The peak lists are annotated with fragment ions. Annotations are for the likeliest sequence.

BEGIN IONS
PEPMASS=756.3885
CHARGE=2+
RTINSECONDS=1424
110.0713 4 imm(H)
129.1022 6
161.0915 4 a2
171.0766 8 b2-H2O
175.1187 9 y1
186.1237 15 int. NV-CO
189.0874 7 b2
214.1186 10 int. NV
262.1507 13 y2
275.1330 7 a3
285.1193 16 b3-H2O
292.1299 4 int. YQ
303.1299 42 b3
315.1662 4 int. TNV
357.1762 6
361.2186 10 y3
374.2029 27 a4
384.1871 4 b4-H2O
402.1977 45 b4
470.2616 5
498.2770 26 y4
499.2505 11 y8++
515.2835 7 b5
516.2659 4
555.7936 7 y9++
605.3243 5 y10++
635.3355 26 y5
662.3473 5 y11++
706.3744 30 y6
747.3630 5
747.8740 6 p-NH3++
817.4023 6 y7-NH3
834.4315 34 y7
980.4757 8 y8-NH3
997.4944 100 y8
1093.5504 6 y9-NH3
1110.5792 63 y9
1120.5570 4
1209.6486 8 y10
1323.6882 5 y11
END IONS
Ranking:
1) STNVIYQAHHVSR	99%
Calculated mass: 1510.7641 Da | Precursor error: -1.1 ppm | Protein match: 3'-phosphoadenosine 5'-phosphosulfate synthase 2 (PAPSS2, A0A3Q2HJZ9) | Species: Equus caballus

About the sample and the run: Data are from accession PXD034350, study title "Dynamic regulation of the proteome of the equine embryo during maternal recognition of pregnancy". Derived from Equus caballus. Recorded for this sample: material: embryo (conceptus). Peptides were generated by digestion with trypsin. Recorded with HCD fragmentation (instrument: Q Exactive HF).